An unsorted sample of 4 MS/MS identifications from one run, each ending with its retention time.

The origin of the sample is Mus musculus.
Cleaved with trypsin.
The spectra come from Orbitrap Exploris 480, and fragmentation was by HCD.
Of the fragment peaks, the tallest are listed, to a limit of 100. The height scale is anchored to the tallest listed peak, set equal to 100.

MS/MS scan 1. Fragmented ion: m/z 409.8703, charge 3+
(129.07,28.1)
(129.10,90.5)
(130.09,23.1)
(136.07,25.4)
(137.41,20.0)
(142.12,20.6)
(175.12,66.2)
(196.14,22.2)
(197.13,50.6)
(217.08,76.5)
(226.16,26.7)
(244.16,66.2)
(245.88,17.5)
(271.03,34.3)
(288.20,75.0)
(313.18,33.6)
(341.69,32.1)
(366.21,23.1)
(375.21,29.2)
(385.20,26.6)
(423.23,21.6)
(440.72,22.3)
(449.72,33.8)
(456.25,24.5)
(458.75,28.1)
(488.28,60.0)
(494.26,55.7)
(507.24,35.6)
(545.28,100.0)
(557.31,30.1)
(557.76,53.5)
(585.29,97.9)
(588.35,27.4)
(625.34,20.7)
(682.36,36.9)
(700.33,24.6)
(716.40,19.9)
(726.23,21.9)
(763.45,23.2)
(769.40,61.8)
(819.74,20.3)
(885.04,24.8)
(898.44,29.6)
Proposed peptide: ITDESGHLAER - 99%
Explained peaks: 175.12 [y1], 197.13 [b2-H2O], 313.18 [y5++], 341.69 [y6++], 375.21 [y3], 385.20 [y7++], 440.72 [y8-H2O++], 449.72 [y8++], 488.28 [y4], 507.24 [y9++], 557.76 [y10++], 625.34 [y5], 682.36 [y6], 769.40 [y7], 898.44 [y8]
Recorded at 31.3 min

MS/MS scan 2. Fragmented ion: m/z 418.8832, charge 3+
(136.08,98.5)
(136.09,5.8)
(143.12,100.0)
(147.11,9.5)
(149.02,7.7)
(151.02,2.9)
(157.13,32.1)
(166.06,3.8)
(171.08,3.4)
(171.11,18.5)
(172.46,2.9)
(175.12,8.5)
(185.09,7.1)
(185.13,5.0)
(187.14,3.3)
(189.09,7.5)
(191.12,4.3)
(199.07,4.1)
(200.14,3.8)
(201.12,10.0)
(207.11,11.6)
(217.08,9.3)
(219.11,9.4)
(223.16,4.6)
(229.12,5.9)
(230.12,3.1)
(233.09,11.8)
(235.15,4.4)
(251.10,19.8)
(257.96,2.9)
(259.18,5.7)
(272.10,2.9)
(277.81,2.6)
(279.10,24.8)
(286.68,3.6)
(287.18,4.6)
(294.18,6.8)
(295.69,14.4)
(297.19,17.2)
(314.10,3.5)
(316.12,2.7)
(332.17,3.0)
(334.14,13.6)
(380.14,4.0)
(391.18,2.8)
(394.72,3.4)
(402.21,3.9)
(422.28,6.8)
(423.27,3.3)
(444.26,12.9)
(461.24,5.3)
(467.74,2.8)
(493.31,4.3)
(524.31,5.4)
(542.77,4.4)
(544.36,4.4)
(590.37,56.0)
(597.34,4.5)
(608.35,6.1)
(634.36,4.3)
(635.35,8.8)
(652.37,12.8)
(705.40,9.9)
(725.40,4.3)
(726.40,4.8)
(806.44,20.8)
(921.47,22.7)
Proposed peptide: AVYDTDPAKFK - 99%
Explained peaks: 136.08 [immonium Y], 143.12 [a2], 147.11 [y1], 171.11 [b2], 189.09 [internal-DT-CO], 199.07 [internal-DT-H2O], 200.14 [internal-AK], 217.08 [internal-DT], 251.10 [internal-YD-CO], 279.10 [internal-YD], 287.18 [y5-NH3++], 294.18 [y2], 295.69 [y5++], 297.19 [internal-PAK], 380.14 [internal-YDT], 394.72 [y7-H2O++], 422.28 [y3], 444.26 [internal-PAKF], 461.24 [y8++], 493.31 [y4], 542.77 [y9++], 590.37 [y5], 705.40 [y6], 806.44 [y7], 921.47 [y8]
Recorded at 53.2 min

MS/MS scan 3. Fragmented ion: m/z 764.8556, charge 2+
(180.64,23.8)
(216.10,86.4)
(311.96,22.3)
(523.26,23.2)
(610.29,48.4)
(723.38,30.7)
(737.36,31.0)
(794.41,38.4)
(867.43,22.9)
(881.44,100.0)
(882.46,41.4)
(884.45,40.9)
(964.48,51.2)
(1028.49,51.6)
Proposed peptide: TNADVM[+15.9949]SALSQGYR - 99%
Explained peaks: 216.10 [b2], 523.26 [y4], 610.29 [y5], 723.38 [y6], 794.41 [y7], 881.44 [y8], 964.48 [y9-CH4SO], 1028.49 [y9]
Recorded at 62.0 min

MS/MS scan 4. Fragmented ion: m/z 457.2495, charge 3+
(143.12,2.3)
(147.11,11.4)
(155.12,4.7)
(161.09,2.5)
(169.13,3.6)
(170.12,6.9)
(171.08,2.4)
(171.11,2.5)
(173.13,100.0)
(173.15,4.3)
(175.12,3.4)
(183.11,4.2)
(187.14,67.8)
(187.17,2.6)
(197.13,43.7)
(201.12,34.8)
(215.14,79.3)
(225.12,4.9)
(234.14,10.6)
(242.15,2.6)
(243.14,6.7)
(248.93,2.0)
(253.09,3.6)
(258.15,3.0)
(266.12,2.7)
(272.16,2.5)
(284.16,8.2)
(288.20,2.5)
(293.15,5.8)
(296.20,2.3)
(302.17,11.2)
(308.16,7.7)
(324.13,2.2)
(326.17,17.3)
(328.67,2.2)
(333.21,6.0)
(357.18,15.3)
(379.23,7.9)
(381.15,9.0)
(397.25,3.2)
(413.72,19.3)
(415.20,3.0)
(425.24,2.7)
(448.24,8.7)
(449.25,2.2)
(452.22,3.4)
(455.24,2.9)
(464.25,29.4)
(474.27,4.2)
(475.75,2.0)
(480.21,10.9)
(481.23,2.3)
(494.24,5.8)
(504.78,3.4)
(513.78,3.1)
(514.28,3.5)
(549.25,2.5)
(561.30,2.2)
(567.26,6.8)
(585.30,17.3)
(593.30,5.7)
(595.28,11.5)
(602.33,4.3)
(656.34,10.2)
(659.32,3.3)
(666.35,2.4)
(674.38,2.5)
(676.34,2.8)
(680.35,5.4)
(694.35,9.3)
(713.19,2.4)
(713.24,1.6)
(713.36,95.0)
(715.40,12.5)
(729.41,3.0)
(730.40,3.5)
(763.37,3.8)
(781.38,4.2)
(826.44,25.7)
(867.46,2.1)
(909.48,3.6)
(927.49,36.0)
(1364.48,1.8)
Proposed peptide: EITVTLGAHDVSK - 99%
Explained peaks: 143.12 [internal-LG-CO], 147.11 [y1], 171.11 [internal-LG], 173.13 [internal-TV-CO], 183.11 [internal-TV-H2O], 201.12 [internal-TV], 215.14 [a2], 225.12 [b2-H2O], 234.14 [y2], 242.15 [internal-LGA], 243.14 [b2], 253.09 [internal-HD], 266.12 [internal-GAH], 272.16 [internal-TLG], 284.16 [internal-TVT-H2O], 293.15 [y5++], 302.17 [internal-TVT], 324.13 [internal-AHD], 326.17 [b3-H2O], 328.67 [y6++], 333.21 [y3], 357.18 [y7++], 381.15 [internal-GAHD], 413.72 [y8++], 425.24 [b4-H2O], 448.24 [y4], 455.24 [y9-H2O++], 464.25 [y9++], 504.78 [y10-H2O++], 513.78 [y10++], 514.28 [y10++ isotope], 585.30 [y5], 656.34 [y6], 713.36 [y7], 826.44 [y8], 909.48 [y9-H2O], 927.49 [y9]
Recorded at 61.4 min